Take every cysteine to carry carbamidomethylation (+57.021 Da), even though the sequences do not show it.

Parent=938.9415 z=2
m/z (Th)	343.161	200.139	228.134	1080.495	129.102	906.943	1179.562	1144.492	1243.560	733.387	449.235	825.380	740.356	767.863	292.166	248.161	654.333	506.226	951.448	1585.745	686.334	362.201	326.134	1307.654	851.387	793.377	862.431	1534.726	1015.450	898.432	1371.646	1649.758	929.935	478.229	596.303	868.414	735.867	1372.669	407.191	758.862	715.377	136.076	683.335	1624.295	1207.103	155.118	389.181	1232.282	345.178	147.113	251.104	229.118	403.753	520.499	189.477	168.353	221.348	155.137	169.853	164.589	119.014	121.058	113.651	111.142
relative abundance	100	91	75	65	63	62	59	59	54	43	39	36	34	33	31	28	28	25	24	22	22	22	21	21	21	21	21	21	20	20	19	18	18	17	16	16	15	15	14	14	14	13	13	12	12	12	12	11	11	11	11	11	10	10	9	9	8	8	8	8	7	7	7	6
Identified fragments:
mz,ion
129.102,y1-H2O
136.076,Imm-Y
147.113,y1
200.139,a2
228.134,b2
229.118,int ID
248.161,y2
292.166,int YK
326.134,b3-NH3
343.161,b3
345.178,y3-NH3
362.201,y3
407.191,int DYK
449.235,y4
478.229,a4
506.226,b4
596.303,y5
654.333,y12-CH4SO++
683.335,y6
686.334,y12++
715.377,b6-H2O
733.387,b6
735.867,y13-CH4SO++
740.356,y7
758.862,y13-H2O++
767.863,y13++
793.377,y14-CH4SO++
825.380,y14++
851.387,y8-NH3
862.431,b7
868.414,y8
906.943,prec-CH4SO++
929.935,prec-H2O++
951.448,y9-CH4SO
1015.450,y9
1080.495,y10-CH4SO
1144.492,y10
1179.562,y11-CH4SO
1243.560,y11
1307.654,y12-CH4SO
1371.646,y12
1534.726,y13
1585.745,y14-CH4SO
1649.758,y14
Best candidate: NIDYKVEM[+15.9949]QGSFSNTK 0.99
Elemental formula: C80H125N21O29S; Theoretical neutral mass: 1875.8673 Da; Intensity explained: 87%; Precursor neutral mass: 1875.868 Da; Stretches of unproven order: N1-I2

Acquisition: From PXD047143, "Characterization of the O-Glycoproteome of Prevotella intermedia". The biological material was derived from Prevotella intermedia ATCC 25611 = DSM 20706. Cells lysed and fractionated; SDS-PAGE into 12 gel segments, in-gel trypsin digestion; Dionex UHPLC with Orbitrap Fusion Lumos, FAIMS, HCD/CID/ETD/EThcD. The sample: strain: ATCC 25611. Digested with trypsin. Data acquired on Orbitrap Fusion Lumos.